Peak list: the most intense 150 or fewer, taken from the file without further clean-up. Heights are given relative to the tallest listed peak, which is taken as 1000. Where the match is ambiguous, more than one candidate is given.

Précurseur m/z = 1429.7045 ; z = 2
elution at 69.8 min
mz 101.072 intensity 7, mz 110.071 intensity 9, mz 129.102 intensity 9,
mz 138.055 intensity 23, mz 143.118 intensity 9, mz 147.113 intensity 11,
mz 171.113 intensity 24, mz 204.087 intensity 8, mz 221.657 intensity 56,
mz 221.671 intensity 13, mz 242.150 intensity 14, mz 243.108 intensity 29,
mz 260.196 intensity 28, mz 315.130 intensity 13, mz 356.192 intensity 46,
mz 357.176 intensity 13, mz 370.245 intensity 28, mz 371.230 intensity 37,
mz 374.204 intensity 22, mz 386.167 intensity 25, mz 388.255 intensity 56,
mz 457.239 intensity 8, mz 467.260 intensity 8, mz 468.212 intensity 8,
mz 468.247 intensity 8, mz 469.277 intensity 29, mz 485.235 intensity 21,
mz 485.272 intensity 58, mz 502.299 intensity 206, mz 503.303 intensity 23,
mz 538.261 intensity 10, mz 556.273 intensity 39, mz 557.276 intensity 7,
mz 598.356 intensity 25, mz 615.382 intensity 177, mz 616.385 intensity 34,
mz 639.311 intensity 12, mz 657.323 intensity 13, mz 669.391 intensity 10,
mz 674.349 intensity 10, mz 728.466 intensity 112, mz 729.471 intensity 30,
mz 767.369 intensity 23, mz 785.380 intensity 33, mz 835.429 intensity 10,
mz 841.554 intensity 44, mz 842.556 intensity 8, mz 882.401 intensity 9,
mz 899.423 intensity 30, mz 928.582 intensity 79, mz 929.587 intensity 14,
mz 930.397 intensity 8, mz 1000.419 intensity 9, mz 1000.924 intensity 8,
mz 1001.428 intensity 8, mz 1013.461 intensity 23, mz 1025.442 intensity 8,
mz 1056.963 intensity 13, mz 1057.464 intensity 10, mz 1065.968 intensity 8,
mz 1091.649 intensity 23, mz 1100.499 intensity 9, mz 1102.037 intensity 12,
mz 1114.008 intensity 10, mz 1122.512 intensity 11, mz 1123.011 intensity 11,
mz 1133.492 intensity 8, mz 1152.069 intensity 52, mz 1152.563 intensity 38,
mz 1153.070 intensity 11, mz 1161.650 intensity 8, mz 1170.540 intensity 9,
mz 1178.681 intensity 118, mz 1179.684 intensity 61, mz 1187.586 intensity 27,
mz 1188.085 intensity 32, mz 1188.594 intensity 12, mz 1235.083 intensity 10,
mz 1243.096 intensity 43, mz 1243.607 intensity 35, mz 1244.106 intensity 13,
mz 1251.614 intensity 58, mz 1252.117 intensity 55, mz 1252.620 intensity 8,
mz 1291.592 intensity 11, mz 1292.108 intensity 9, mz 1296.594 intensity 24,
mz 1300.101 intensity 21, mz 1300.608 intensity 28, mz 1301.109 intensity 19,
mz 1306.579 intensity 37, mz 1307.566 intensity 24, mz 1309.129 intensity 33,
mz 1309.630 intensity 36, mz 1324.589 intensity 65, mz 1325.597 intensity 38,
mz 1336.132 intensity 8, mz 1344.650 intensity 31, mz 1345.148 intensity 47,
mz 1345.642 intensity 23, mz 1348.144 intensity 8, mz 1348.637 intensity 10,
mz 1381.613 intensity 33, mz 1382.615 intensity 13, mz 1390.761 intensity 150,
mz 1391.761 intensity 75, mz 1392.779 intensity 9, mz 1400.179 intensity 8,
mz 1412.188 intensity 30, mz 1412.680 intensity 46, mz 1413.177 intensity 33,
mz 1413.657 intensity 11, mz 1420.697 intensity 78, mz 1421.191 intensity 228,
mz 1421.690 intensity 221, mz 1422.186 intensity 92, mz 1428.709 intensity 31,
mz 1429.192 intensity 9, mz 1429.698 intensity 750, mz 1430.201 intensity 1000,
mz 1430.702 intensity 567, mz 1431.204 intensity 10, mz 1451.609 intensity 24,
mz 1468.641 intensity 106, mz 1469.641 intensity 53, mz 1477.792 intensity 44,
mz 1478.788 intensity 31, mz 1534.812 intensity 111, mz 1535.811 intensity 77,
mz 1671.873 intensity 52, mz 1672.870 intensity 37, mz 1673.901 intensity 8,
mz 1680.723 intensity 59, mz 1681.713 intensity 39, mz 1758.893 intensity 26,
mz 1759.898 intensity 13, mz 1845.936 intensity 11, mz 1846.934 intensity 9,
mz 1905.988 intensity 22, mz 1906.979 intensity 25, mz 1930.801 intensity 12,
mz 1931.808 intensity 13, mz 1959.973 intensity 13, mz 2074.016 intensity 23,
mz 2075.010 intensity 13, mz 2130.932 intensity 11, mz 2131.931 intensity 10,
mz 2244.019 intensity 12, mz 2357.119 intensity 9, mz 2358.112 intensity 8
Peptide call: AVADQATQNNSSHGSPDSYSLLLNQLK - 99%
Modified residues: none | Chemical formula: C120H192N36O45 | Calculated monoisotopic mass: 2857.3842 Da | Precursor mass error: +3.6 ppm | Explained intensity: 94% | Cleavages seen: 24 of 26 | Protein match: Unconventional myosin-Vb (MYO5B, Q9ULV0) | Position in protein: 1222-1248 | Taxon: Homo sapiens | Neutral mass: 2857.394 Da | Order not shown by the fragments: A1-V2, P16-D17
Matched peaks: 101.072 imm(Q), 110.071 imm(H), 129.102 y1-H2O, 143.118 a2, 147.113 y1, 171.113 b2, 242.150 b3, 243.108 int(QN), 260.196 y2, 315.130 int(ADQ), 356.192 int(LNQ), 357.176 b4, 370.245 y3-H2O, 371.230 y3-NH3, 386.167 int(ADQA), 388.255 y3, 457.239 a5, 468.212 b5-NH3, 469.277 int(LLNQ), 485.235 b5, 485.272 y4-NH3, 502.299 y4, 503.303 y4 13C, 538.261 b6-H2O, 556.273 b6, 557.276 b6 13C, 598.356 y5-NH3, 615.382 y5, 616.385 y5 13C, 639.311 b7-H2O, 657.323 b7, 728.466 y6, 729.471 y6 13C, 767.369 b8-H2O, 785.380 b8, 841.554 y7, 842.556 y7 13C, 882.401 b9-NH3, 899.423 b9, 928.582 y8, 929.587 y8 13C, 1000.419 b20-H2O++, 1000.924 b20-H2O++ 13C, 1001.428 b20-H2O++ 13C2, 1013.461 b10, 1056.963 b21-H2O++, 1057.464 b21-H2O++ 13C, 1065.968 b21++, 1091.649 y9, 1100.499 b11, 1114.008 b22-NH3++, 1122.512 b22++, 1123.011 b22++ 13C, 1152.069 y21++, 1152.563 y21++ 13C, 1153.070 y21++ 13C2, 1161.650 y10-NH3, 1170.540 b23-NH3++, 1178.681 y10, 1179.684 y10 13C, 1187.586 y22++, 1188.085 y22++ 13C, 1188.594 y22++ 13C2, 1243.096 y23-NH3++, 1243.607 y23-NH3++ 13C, 1244.106 y23-NH3++ 13C2, 1251.614 y23++, 1252.117 y23++ 13C, 1252.620 y23++ 13C2, 1291.592 b25-NH3++, 1296.594 a13, 1300.101 b25++, 1300.608 b25++ 13C, 1301.109 b25++ 13C2, 1306.579 b13-H2O, 1307.566 b13-NH3, 1309.129 y24++, 1309.630 y24++ 13C, 1324.589 b13, 1325.597 b13 13C, 1336.132 y25-NH3++, 1344.650 y25++, 1345.148 y25++ 13C, 1345.642 y25++ 13C2, 1348.144 b26-NH3++, 1348.637 b26-NH3++ 13C, 1381.613 b14, 1382.615 b14 13C, 1390.761 y12, 1391.761 y12 13C, 1420.697 precursor-H2O++, 1421.191 precursor-NH3++, 1421.690 precursor-NH3++ 13C, 1422.186 precursor-NH3++ 13C2, 1429.698 precursor++, 1430.201 precursor++ 13C, 1430.702 precursor++ 13C2, 1431.204 precursor++ 13C3, 1451.609 b15-NH3, 1468.641 b15, 1469.641 b15 13C, 1477.792 y13, 1478.788 y13 13C, 1534.812 y14, 1535.811 y14 13C, 1671.873 y15, 1672.870 y15 13C, 1680.723 b17, 1681.713 b17 13C, 1758.893 y16, 1759.898 y16 13C, 1845.936 y17, 1846.934 y17 13C, 1930.801 b19, 1931.808 b19 13C, 1959.973 y18, 2074.016 y19, 2075.010 y19 13C, 2130.932 b21, 2131.931 b21 13C, 2244.019 b22, 2357.119 b23, 2358.112 b23 13C

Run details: Material from Homo sapiens was analysed. Recorded for this sample: material: kidney tissue; method: LC-MS/MS, Q Exactive HF. Protease used: trypsin. How were the ions fragmented? By HCD.